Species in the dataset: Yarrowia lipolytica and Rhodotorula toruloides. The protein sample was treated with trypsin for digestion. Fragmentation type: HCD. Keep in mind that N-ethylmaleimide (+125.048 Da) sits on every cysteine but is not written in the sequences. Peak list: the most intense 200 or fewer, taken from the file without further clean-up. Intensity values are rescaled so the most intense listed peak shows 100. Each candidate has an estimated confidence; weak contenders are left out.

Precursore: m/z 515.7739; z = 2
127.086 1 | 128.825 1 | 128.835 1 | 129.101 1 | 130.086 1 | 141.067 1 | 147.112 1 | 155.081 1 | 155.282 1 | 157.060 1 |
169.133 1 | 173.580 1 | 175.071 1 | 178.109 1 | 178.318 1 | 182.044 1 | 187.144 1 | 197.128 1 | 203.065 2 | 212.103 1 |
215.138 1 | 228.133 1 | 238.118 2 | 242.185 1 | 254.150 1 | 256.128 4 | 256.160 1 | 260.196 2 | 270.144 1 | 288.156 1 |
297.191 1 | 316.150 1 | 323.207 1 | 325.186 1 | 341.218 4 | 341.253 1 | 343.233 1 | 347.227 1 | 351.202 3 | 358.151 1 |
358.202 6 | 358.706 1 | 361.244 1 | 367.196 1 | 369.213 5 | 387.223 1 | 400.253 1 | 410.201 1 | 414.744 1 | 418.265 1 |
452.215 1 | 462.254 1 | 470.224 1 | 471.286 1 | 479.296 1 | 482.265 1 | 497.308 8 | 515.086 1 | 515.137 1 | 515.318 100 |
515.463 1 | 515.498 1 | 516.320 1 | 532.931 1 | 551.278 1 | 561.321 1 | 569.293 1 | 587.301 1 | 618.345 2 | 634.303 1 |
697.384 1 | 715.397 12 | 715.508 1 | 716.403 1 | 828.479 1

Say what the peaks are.
147.112 y1 +K | 347.227 y3 +TV | 462.254 y4 +D | 561.321 y5 +V | 618.345 y6 +G | 715.397 y7 +P | 358.202 y7 2+ | 828.479 y8 +L | 414.744 y8 2+ | 203.065 b2 +SD | 316.150 b3 +L | 470.224 b5 +PG | 569.293 b6 +V | 129.101 y1-H2O | 130.086 y1-NH3 | 697.384 y7-H2O | 452.215 b5-H2O | 551.278 b6-H2O | 175.071 a2 | 288.156 a3 | 127.086 PG-CO internal | 155.081 PG internal | 254.150 PGV internal | 358.706 y7 2+ M+1 | 716.403 y7 M+1

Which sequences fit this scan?
SDLPGVDTVK (0.99)

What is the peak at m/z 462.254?
The signal at m/z 462.254 corresponds to y4, namely the last 4 residues (DTVK), charge 1+.

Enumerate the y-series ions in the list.
y1, y3, y4, y5, y6, y7 and y8.

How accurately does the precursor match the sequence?
The mass error is -1.0 ppm, as the calculated m/z is 515.7744.